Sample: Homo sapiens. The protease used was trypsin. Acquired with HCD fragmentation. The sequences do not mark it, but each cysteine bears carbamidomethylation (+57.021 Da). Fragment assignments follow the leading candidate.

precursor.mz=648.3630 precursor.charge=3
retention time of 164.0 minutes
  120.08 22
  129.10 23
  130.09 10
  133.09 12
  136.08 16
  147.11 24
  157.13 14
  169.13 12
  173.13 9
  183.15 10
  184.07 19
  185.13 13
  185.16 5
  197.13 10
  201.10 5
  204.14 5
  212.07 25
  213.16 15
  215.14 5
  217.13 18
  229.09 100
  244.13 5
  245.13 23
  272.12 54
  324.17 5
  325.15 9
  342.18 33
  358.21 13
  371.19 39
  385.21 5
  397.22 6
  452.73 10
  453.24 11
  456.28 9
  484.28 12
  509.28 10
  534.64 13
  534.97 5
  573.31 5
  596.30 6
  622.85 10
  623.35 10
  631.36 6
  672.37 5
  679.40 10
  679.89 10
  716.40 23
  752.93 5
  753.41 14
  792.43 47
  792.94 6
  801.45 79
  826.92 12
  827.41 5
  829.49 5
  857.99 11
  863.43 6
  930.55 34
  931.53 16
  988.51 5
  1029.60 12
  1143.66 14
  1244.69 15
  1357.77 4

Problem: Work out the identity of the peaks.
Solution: imm(F) at 120.08; y1-18 at 129.10; y1-17 at 130.09; y1 at 147.11; int LT-18 at 197.13; a2 at 201.10; b2-17 at 212.07; int LT at 215.14; int PF-28 at 217.13; b2 at 229.09; int PF at 245.13; b3-18 at 324.17; b3-17 at 325.15; b3 at 342.18; y4-18 at 358.21; y15^3+ at 534.64; y12^2+ at 622.85; y12^2+ isotope at 623.35; int PFLTNV at 672.37; y13^2+ at 679.40; y13^2+ isotope at 679.89; y7 at 716.40; y14^2+ at 752.93; y15-17^2+ at 792.94; y15^2+ at 801.45; y8 at 829.49; y16^2+ at 857.99; y9 at 930.55; y10 at 1029.60; y11 at 1143.66; y12 at 1244.69; y13 at 1357.77

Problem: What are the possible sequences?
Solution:
1. NNLPFLTNVTLPRSGATK, 0.99